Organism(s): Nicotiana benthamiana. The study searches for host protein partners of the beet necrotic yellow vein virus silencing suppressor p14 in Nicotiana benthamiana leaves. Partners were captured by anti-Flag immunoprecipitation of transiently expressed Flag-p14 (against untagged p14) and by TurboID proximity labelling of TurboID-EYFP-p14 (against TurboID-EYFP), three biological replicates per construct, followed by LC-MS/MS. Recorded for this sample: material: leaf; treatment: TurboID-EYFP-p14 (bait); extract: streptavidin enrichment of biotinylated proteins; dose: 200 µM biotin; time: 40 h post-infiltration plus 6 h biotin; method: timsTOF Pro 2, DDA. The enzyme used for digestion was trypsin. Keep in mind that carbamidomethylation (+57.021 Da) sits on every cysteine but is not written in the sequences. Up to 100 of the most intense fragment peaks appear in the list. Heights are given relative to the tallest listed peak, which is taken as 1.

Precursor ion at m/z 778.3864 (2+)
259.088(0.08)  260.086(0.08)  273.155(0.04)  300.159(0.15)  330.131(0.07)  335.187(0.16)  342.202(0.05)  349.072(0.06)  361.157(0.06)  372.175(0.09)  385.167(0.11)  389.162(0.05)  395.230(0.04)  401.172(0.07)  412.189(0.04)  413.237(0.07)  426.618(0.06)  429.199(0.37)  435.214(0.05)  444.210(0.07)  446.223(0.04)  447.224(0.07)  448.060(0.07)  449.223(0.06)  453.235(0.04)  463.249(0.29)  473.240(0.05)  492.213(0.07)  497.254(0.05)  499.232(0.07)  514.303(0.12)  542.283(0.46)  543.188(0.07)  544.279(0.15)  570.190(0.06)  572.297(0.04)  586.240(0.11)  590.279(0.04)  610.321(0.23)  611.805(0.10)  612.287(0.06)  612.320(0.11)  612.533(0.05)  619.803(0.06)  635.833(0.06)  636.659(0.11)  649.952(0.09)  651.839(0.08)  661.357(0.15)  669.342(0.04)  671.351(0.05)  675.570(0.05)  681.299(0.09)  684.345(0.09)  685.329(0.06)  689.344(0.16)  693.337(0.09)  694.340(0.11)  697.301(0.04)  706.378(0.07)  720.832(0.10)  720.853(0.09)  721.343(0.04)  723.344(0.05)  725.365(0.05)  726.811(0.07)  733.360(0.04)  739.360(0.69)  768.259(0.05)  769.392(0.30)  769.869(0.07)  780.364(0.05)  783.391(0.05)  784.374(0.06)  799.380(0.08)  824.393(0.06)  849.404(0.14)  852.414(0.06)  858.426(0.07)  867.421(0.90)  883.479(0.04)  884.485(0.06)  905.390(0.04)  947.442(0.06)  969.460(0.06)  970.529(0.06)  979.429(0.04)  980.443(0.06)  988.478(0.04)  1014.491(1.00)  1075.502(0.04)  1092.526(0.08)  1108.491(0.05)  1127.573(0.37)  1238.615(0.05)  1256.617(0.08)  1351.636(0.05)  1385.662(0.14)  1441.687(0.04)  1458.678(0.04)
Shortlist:
#1 VAEELFQEFQSTK - 0.99
Theoretical neutral mass: 1554.7566 Da | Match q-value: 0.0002 | Protein match: Uncharacterized protein LOC107822118 (LOC107822118, A0A1S4CS61) | Measured neutral mass: 1554.758 Da
Fragment annotation: y4 = 463.249, y5 = 610.321, y6 = 739.360, y7 = 867.421, y8 = 1014.491, y9 = 1127.573, y10 = 1256.617, y11 = 1385.662, y11^2 = 693.337, b3 = 300.159, b4 = 429.199, b5 = 542.283, y4-NH3 = 446.223, y7-H2O = 849.404, y8-NH3^2 = 499.232, y10-H2O = 1238.615, y10-H2O^2 = 619.803, b9-H2O = 1075.502, precursor-NH3^2 = 769.869, internal AEE = 330.131, internal EEL = 372.175, internal EFQS = 492.213